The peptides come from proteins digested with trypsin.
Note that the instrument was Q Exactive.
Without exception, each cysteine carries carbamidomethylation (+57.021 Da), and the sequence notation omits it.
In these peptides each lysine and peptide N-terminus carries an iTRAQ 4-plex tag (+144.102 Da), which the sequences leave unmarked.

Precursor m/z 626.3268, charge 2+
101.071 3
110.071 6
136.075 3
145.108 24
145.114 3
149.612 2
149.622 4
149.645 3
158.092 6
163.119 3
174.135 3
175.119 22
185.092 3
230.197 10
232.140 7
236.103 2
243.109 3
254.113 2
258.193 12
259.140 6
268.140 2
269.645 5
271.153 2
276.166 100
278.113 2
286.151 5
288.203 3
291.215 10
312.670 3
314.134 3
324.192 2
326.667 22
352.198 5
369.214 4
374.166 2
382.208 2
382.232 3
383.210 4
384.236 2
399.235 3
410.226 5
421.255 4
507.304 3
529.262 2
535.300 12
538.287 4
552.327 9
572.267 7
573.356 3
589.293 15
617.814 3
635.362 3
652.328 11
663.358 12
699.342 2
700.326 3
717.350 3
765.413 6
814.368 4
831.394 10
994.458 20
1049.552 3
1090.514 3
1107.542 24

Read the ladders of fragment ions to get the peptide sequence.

Taking the precursor at m/z 626.3268 with its charge of 2+, we get a neutral mass of 1250.639 Da.

y ladder, starting at 19.018 for water plus a proton, read from the C-terminus:
y1 175.119: +156.101 = R
y2 276.166: +101.047 = T
y? 589.293: +313.127 = an unassigned stretch
y? 717.350: +128.057 = Q
y? 831.394: +114.044 = N
y? 994.458: +163.064 = Y
The last y ion falls 257.19 short of MH+, which corresponds to L/I with the terminal +144.10

b ions in order from the N-terminus, measured from a proton (1.007):
b1 258.193: +257.186 = L/I with the terminal +144.10
b2 421.255: +163.062 = Y
b3 535.300: +114.045 = N
b4 663.358: +128.058 = Q

These singly charged ions give only part of the sequence: LYNQ{313.127}TR. Leu and Ile weigh the same, so both are written L.

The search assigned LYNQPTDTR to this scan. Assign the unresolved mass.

The gap of 313.127 is PTD, calculated 313.127.
Its calculated mass is 1250.638 Da, and the precursor gives 1250.639.

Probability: 0.99
Annotated peaks: 101.07 imm(Q), 136.08 imm(Y), 145.11 tag ion, 158.09 y1-17, 175.12 y1, 230.20 a1, 243.11 int NQ, 258.19 b1, 259.14 y2-17, 276.17 y2, 278.11 int YN, 314.13 int PTD, 374.17 y3-17, 421.26 b2, 507.30 a3, 535.30 b3, 572.27 y5-17, 589.29 y5, 617.81 prec-17^2, 635.36 a4, 663.36 b4, 699.34 y6-18, 700.33 y6-17, 717.35 y6, 814.37 y7-17, 831.39 y7, 994.46 y8